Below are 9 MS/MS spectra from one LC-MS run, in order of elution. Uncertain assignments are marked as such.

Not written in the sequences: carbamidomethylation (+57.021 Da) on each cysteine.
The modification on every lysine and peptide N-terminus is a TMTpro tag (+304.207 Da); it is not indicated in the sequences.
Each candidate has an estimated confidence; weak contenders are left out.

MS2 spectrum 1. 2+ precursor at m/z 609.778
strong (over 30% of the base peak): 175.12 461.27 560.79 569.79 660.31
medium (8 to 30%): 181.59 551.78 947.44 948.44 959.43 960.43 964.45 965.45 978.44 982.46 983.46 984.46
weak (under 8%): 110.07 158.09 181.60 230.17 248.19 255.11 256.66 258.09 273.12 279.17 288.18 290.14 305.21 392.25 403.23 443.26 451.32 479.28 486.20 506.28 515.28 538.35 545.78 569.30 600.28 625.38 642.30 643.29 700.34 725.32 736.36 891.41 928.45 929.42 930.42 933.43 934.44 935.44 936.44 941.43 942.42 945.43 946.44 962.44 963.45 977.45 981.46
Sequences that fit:
1. SS[Phospho]PCLDR: high, 98%
Fragment matches:
158.09 y1-NH3
175.12 y1
273.12 y2-NH3
290.14 y2
305.21 tag ion
392.25 b1
403.23 y3
461.27 b2-H3PO4
486.20 internal-PCLD
560.79 p-H3PO4²⁺
642.30 y5-H2O
643.29 y5-NH3
660.31 y5

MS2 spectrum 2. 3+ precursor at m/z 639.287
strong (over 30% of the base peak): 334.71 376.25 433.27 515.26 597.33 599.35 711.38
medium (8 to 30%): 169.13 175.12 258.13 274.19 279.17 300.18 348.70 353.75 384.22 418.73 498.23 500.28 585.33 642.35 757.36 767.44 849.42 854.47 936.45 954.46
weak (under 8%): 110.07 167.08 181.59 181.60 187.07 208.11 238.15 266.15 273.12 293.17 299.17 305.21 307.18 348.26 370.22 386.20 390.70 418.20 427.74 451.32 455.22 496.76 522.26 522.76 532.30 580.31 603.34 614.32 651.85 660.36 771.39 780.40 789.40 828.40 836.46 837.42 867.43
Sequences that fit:
1. ASS[Phospho]AGESNACPPEVR: medium, 70%
2. AS[Phospho]SAGESNACPPEVR: very low, 25%
Fragment matches, taking the likeliest candidate:
175.12 y1
273.12 internal-SNA
274.19 y2
299.17 y5²⁺
305.21 tag ion
348.26 a1
376.25 b1
386.20 y3-NH3
500.28 y4
532.30 b3-H3PO4
580.31 y5-NH3
597.33 y5
603.34 b4-H3PO4
660.36 b5-H3PO4
757.36 y6
789.40 b6-H3PO4
828.40 y7

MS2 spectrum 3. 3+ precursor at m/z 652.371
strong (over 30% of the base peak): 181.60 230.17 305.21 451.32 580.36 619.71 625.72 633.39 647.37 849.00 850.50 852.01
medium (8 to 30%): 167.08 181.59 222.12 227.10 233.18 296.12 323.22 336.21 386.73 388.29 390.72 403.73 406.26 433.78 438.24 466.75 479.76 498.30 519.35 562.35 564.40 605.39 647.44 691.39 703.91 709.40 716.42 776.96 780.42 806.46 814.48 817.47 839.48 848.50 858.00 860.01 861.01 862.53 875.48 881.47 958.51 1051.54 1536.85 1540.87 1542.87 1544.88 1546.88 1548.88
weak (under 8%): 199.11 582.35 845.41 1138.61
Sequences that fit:
1. KEEGTGT[Phospho]LK: fairly high, 90%
2. KEEGT[Phospho]GTLK: very low, 5%
Fragment matches, taking the likeliest candidate:
305.21 tag ion
433.78 b2²⁺
451.32 y1
498.30 b3²⁺
564.40 y2
619.71 p-H3PO4³⁺
647.37 b7-H3PO4²⁺
647.44 y3-H3PO4
703.91 b8-H3PO4²⁺
862.53 y6-H3PO4

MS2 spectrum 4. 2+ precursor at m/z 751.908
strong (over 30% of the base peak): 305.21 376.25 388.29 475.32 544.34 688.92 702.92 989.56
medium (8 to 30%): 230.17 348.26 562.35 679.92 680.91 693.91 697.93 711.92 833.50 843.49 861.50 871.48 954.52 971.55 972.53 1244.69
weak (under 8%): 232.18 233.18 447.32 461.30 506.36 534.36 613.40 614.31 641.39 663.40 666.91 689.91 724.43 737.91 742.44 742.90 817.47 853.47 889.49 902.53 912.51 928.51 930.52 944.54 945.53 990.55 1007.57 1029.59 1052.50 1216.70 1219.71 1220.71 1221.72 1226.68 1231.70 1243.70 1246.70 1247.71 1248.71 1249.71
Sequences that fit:
1. AVS[Phospho]PPTDK: low, 50%
2. AS[Phospho]VPPTDK: very low, 25%
3. another sequence or form: very low, 25%
Fragment matches, taking the likeliest candidate:
305.21 tag ion
348.26 a1
376.25 b1
447.32 a2
475.32 b2
544.34 b3-H3PO4
614.31 a3
641.39 b4-H3PO4
702.92 p-H3PO4²⁺
742.90 p-H2O²⁺
843.49 y5-H2O
861.50 y5
930.52 y6-H3PO4
954.52 b7-H3PO4
1029.59 y7-H3PO4
1052.50 b7

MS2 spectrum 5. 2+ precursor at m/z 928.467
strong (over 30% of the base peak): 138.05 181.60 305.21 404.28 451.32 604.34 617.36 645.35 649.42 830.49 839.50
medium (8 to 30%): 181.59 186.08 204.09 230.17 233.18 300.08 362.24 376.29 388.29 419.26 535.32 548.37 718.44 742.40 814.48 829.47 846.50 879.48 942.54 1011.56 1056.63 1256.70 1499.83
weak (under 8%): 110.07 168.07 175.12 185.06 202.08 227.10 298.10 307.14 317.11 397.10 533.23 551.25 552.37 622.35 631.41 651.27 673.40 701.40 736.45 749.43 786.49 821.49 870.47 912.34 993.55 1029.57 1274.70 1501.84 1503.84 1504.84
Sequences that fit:
1. VMS[Phospho]PLQS[Phospho]PTK: high, 99%
Fragment matches:
305.21 tag ion
376.29 a1
404.28 b1
451.32 y1
535.32 b2
552.37 y2
604.34 b3-H3PO4
631.41 y3-H2O
649.42 y3
701.40 b4-H3PO4
718.44 y4-H3PO4
814.48 b5-H3PO4
846.50 y5-H3PO4
879.48 p-H3PO4²⁺
942.54 b6-H3PO4
1056.63 y7-H3PO4

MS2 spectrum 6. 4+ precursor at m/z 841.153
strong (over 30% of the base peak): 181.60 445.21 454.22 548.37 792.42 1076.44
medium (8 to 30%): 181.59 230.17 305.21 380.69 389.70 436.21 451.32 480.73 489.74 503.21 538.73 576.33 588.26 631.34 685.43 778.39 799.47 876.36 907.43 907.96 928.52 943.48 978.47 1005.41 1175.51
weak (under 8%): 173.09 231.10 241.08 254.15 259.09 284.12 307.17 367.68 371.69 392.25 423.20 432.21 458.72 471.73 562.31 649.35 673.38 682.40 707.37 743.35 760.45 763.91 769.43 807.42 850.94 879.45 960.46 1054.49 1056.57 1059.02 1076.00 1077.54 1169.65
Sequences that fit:
1. STS[Phospho]SEEAVATEAGGSSLDELQENHPK: low, 50%
2. ST[Phospho]SSEEAVATEAGGSSLDELQENHPK: very low, 30%
3. STSS[Phospho]EEAVATEAGGSSLDELQENHPK: very low, 15%
Fragment matches, taking the likeliest candidate:
173.09 internal-AT
231.10 internal-TE
241.08 internal-EE-H2O
259.09 internal-EE
305.21 tag ion
392.25 b1
451.32 y1
548.37 y2
562.31 b3-H3PO4
576.33 y7-H2O²⁺
649.35 b4-H3PO4
685.43 y3
707.37 y9²⁺
763.91 y10²⁺
778.39 b5-H3PO4
799.47 y4
807.42 y11²⁺
850.94 y12²⁺
876.36 b5
879.45 y13²⁺
907.43 b6-H3PO4
907.96 y14²⁺
928.52 y5
943.48 y15²⁺
978.47 b7-H3PO4
1005.41 b6
1056.57 y6
1076.44 b7
1077.54 b8-H3PO4
1169.65 y7
1175.51 b8

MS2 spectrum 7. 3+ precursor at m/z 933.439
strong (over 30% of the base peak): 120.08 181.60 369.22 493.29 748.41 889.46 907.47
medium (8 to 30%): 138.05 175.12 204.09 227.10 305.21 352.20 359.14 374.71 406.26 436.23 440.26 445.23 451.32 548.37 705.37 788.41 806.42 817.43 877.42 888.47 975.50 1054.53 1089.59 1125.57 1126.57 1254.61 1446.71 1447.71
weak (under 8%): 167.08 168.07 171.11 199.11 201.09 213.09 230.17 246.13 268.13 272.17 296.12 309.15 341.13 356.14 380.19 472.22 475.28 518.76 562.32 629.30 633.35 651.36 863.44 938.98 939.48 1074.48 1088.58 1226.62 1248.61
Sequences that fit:
1. TSPDTTFAEPTCLSAS[Phospho]PPNAPPR: high, 99%
Fragment matches:
120.08 F immonium
171.11 internal-PT-CO
175.12 y1
199.11 internal-PT
201.09 internal-AE
213.09 internal-PD
227.10 internal-EP
272.17 y2
305.21 tag ion
309.15 internal-PPN
341.13 internal-PTC-H2O
352.20 y3-NH3
359.14 internal-PTC
369.22 y3
374.71 y7²⁺
380.19 internal-PPNA
406.26 b1
440.26 y4
472.22 internal-PTCL
475.28 b2-H2O
493.29 b2
651.36 y6
705.37 b4
748.41 y7
788.41 b5-H2O
806.42 b5
817.43 y8-H3PO4
888.47 y9-H3PO4
889.46 b6-H2O
907.47 b6
975.50 y10-H3PO4
1054.53 b7
1088.58 y11-H3PO4
1125.57 b8
1226.62 a9
1248.61 y12-H3PO4
1254.61 b9
1446.71 y14-H3PO4
1447.71 y14-H3PO4 M+1

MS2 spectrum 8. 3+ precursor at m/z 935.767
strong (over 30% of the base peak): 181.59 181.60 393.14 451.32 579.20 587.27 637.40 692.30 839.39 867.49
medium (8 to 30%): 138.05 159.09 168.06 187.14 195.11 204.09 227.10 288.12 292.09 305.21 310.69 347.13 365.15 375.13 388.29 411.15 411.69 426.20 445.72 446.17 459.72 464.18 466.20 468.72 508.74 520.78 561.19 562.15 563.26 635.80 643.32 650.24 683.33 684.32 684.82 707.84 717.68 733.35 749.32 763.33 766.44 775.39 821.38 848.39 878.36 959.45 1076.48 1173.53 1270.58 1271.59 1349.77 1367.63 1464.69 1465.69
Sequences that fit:
1. GSSM[Oxidation]SS[Phospho]PPPLPPPPPMSPSWSER: low, 55%
2. GSSM[Oxidation]S[Phospho]SPPPLPPPPPMSPSWSER: very low, 30%
Fragment matches, taking the likeliest candidate:
159.09 W immonium
305.21 tag ion
587.27 y10²⁺
635.80 y11²⁺
683.33 b4
684.32 y12²⁺
839.39 b6-H3PO4
848.39 y7
1076.48 y9
1173.53 y10
1270.58 y11
1271.59 y11 M+1
1367.63 y12
1464.69 y13
1465.69 y13 M+1

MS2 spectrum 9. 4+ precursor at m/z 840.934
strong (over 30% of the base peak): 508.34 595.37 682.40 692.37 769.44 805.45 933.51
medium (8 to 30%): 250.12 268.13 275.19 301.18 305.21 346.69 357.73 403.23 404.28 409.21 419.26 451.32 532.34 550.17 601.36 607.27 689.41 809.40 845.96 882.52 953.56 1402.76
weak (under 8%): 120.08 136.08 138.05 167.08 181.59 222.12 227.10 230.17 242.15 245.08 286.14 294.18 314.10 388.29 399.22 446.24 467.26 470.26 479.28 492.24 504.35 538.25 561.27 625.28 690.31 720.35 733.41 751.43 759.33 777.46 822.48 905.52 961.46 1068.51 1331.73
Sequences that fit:
1. NICIQPSTLAST[Phospho]PPVDESLALSSSGK: low, 60%
2. NICIQPSTLAS[Phospho]TPPVDESLALSSSGK: very low, 25%
3. NICIQPSTLASTPPVDES[Phospho]LALSSSGK: very low, 5%
Fragment matches, taking the likeliest candidate:
242.15 internal-IQ
245.08 internal-DE
268.13 internal-PST-H2O
286.14 internal-PST
294.18 internal-PPV
305.21 tag ion
399.22 internal-PSTL
409.21 internal-PPVD
419.26 b1
451.32 y1
470.26 internal-PSTLA
504.35 a2
508.34 y2
532.34 b2
538.25 internal-PPVDE
595.37 y3
625.28 internal-PPVDES
682.40 y4
692.37 b3
751.43 y5-H2O
769.44 y5
777.46 a4
805.45 b4
845.96 y14²⁺
882.52 y6
905.52 a5
933.51 b5
953.56 y7
1331.73 b9
1402.76 b10

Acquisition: Source organism: Mus musculus. Recorded for this sample: strain: Collaborative Cross strains (mixed in multiplex); material: heart; treatment: fasted 6 hours; extract: Fe-NTA phosphopeptide enrichment; multiplexed samples: male and female mice of 58 Collaborative Cross strains plus pooled reference. Enzymatic digestion was performed using trypsin. Fragmented by HCD.